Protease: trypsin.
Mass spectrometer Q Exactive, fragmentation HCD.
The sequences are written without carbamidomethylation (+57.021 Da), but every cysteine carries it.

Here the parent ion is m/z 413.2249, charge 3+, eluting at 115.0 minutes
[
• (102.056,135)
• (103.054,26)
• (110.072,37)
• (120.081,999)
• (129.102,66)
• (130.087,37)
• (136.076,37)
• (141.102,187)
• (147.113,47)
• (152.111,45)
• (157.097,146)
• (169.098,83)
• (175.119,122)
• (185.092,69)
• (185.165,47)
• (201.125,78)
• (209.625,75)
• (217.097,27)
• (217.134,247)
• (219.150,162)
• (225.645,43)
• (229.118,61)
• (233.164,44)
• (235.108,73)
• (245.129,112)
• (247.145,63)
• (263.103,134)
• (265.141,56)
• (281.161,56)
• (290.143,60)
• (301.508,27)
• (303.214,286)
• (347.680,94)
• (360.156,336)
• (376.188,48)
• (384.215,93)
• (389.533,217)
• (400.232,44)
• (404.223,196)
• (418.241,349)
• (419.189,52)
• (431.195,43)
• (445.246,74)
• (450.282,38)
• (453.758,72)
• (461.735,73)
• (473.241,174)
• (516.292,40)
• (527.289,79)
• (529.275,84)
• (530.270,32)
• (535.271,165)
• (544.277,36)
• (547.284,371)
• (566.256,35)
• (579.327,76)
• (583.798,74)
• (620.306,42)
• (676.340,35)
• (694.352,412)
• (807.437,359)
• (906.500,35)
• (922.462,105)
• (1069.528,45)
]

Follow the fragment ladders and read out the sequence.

The neutral mass is 1236.653 Da for the 3+ precursor at m/z 413.2249.

For the y series, read from the C-terminus and start from water plus a proton (19.018):
y1 175.119: +156.101 = R
y2 303.214: +128.095 = K
y3 450.282: +147.068 = F
y4 579.327: +129.045 = E
y5 694.352: +115.025 = D
y6 807.437: +113.085 = L/I
y7 906.500: +99.063 = V
Interval from the last y ion to the full peptide (MH+): 331.16 = a stretch that the mass alone does not identify

Sequence with mass gaps: <331.16>VLDEFKR. I and L are not distinguished.

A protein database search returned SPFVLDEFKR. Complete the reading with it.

331.16: SPF, 331.153 by calculation
Peptide mass: 1236.650 Da (calculated).

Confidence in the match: 99%
Annotated peaks: 102.06 = imm E; 120.08 = imm F; 152.11 = y2 2+; 157.10 = a2; 175.12 = y1; 185.09 = b2; 201.13 = internal LD-CO; 217.13 = y3-NH3 2+; 219.15 = internal FV-CO; 225.65 = y3 2+; 229.12 = internal LD; 245.13 = internal PF; 247.15 = internal FV; 281.16 = y4-H2O 2+; 303.21 = y2; 347.68 = y5 2+; 384.22 = y9 3+; 404.22 = y6 2+; 445.25 = y7-NH3 2+; 450.28 = y3; 453.76 = y7 2+; 527.29 = y8 2+; 579.33 = y4; 676.34 = y5-H2O; 694.35 = y5; 807.44 = y6; 906.50 = y7